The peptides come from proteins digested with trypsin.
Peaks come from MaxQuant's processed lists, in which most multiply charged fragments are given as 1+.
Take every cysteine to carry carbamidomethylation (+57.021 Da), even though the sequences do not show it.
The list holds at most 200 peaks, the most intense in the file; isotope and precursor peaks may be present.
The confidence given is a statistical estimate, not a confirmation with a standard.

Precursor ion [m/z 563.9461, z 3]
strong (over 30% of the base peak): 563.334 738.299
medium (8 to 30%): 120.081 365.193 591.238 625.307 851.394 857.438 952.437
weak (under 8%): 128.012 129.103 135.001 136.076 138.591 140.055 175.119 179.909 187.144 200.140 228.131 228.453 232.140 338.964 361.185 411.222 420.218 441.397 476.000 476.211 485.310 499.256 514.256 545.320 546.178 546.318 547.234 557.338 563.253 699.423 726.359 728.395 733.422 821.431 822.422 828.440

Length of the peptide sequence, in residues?
The peptide is 14 residues long.

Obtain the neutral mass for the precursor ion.
Subtract 1.00728 from the m/z and multiply the result by 3: 1688.816 Da.

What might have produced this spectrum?
HNLPYITIFDDEGR
How sure: confident
Competing matches: none close

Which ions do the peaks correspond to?
immonium F 120.081, immonium Y 136.076, y1 175.119, y2 232.140, y3 361.185, b3 365.193, b7-H2O²⁺ 411.222, b7²⁺ 420.218, y4 476.211, y5 591.238, b5 625.307, y6 738.299, b7-H2O 821.431, b7-NH3 822.422, y7 851.394, y8 952.437

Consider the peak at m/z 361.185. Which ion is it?
The peak at m/z 361.185 comes from y3, that is, the last 3 residues (EGR), charge 1+.

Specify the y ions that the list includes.
y1, y2, y3, y4, y5, y6, y7 and y8.

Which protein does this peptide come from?
Valine--tRNA ligase (LOC113491923, A0A7E5V9I1, Trichoplusia ni), residues 392 to 405.